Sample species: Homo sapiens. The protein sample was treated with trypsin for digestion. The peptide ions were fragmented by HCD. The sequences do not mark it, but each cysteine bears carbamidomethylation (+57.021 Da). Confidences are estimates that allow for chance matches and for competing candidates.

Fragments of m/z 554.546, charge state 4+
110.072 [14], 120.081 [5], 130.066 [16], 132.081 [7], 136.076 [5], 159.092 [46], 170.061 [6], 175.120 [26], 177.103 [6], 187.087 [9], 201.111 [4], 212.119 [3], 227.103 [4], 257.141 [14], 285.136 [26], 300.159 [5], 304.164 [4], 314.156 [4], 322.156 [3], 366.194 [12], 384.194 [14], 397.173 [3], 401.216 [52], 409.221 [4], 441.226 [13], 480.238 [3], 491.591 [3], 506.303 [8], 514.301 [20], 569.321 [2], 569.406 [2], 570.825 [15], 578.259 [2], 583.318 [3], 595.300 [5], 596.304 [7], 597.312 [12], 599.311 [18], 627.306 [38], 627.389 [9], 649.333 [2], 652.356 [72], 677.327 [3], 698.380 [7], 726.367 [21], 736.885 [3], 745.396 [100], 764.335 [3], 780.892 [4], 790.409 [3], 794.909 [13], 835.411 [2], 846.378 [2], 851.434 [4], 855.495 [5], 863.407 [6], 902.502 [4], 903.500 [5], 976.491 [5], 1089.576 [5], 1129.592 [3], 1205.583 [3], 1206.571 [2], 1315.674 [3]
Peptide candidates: {"HFVGWVWYEREVILPER": 0.99}
Chemical formula: C107H151N27O25
Theoretical neutral mass: 2214.1374 Da
Explained intensity: 71%
Bond coverage: 13 of 16
Protein: Beta-glucuronidase (GUSB, P08236)
Protein's organism: Homo sapiens
Precursor neutral mass: 2214.155 Da
Order taken from the database: H1-F2, V3-G4, E11-V12
Fragment annotation: {"175.120": "y1", "304.164": "y2", "401.216": "y3", "201.111": "y3++", "514.301": "y4", "627.389": "y5", "855.495": "y7", "506.303": "y8++", "570.825": "y9++", "652.356": "y10++", "745.396": "y11++", "285.136": "b2", "441.226": "b4", "627.306": "b5", "314.156": "b5++", "851.434": "b13++", "736.885": "y11-NH3++", "366.194": "b3-H2O", "257.141": "a2", "599.311": "a5", "227.103": "internal PE", "578.259": "internal VWYE", "110.072": "immonium H", "120.081": "immonium F", "136.076": "immonium Y", "159.092": "immonium W"}